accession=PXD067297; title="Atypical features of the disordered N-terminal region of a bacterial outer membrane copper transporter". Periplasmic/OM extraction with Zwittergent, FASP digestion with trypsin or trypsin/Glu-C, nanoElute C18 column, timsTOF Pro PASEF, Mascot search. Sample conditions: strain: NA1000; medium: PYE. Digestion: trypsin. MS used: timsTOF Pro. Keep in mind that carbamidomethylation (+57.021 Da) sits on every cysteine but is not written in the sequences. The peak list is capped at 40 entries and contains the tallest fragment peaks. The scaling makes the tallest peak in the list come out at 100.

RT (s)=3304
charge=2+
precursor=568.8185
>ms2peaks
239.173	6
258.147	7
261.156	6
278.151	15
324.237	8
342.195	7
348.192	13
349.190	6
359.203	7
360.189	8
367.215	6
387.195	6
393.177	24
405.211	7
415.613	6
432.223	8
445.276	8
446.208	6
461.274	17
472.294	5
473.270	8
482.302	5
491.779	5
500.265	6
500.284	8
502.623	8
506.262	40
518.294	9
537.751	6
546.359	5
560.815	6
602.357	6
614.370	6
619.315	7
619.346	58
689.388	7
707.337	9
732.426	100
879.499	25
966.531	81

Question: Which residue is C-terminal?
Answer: Lysine, i.e. K.

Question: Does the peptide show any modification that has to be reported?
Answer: Modifications to report: none.

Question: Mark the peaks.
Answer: y6 (732.426); y8 (966.531); y5 (619.346); y4 (506.262); y7 (879.499); y3 (393.177); ISFL internal (461.274); y2 (278.151); ISF internal (348.192); b5 (518.294); b5-18 (500.284); b4 (405.211); b3 (258.147); b4-18 (387.195)

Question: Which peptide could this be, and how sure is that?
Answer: GISFLLIDMK (almost certain)

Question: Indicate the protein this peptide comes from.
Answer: Acyl-CoA dehydrogenase (CCNA_01368, A0A0H3C7R5), residues 189 to 198.

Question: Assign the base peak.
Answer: m/z 732.426: y6, the last 6 residues (LLIDMK), charge 1+.

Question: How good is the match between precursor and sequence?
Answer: Referenced to the computed m/z of 568.8228, the error is -7.6 ppm.